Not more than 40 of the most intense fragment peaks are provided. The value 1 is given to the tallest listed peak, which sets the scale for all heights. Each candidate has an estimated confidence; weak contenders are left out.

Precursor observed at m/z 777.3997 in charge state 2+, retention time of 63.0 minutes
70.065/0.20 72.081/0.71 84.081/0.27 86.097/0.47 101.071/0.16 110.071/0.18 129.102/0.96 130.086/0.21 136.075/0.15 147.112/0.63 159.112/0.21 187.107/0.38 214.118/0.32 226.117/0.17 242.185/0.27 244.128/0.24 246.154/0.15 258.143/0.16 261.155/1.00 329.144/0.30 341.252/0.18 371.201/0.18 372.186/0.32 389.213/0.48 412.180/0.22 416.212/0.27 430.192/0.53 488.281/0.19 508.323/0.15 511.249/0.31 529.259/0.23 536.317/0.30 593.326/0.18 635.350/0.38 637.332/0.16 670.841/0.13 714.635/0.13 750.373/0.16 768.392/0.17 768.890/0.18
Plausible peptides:
* VNDTVKFDFVQNK (99%)
Formula: C70H108N18O22
Monoisotopic mass: 1552.7886 Da
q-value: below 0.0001
Protein: 40S ribosomal protein S4 (CNAG_00640, J9VF99)
Organism: Cryptococcus neoformans
Assigned peaks:
m/z 261.155: y2
m/z 129.102: y1-H2O
m/z 72.081: imm V
m/z 147.112: y1
m/z 430.192: b4
m/z 389.213: y3
m/z 635.350: y5
m/z 372.186: y3-NH3
m/z 214.118: b2
m/z 511.249: b5-H2O
m/z 329.144: b3
m/z 84.081: imm K-NH3
m/z 244.128: y2-NH3
m/z 529.259: b5
m/z 412.180: b4-H2O
m/z 130.086: y1-NH3
m/z 488.281: y4
m/z 768.890: precursor-NH3^2+
m/z 371.201: y3-H2O
m/z 768.392: precursor-H2O^2+
m/z 101.071: imm Q
m/z 750.373: y6
m/z 670.841: y11^2+

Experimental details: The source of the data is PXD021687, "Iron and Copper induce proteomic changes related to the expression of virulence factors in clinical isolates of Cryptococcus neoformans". Origin (species): Cryptococcus neoformans VNI. Conditions of this sample: strain: clinical isolate 2807 (VNI); material: cytoplasmic protein extract of yeast cells; medium: minimal medium. Cleavage enzyme: trypsin. The instrument used was Q Exactive HF.